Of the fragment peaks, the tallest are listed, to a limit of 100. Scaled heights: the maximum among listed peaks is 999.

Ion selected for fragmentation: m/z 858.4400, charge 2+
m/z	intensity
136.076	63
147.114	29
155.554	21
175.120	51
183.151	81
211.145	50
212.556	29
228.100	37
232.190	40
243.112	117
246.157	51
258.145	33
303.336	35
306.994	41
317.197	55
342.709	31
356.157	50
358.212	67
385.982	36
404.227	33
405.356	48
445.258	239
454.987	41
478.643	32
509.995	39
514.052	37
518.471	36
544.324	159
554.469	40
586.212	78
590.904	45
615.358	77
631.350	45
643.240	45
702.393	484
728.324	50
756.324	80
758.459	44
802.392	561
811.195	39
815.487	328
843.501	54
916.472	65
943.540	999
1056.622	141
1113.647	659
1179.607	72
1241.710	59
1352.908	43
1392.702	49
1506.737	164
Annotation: y1 175.120; y2 246.157; y3 317.197; y4 445.258; y5 544.324; y6 615.358; y7 702.393; y8 815.487; y9 943.540; y10 1056.622; y11 1113.647; y12 1241.710; b3-18 228.100; b6-17 586.212; b7-17 643.240; b8-17 756.324; NQ internal 243.112; SAV internal 258.145
Best hit: ASSDNQGIQLSAVQAAR (90%)
Modified residues: none
Error: +3.3 ppm
Matched intensity: 64%
Source protein: Importin subunit alpha-3 (KPNA4, O00629)
Protein positions: 80-96
Organism: Homo sapiens
Observed mass: 1714.865 Da

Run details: organism=Homo sapiens. How were the ions fragmented? By HCD.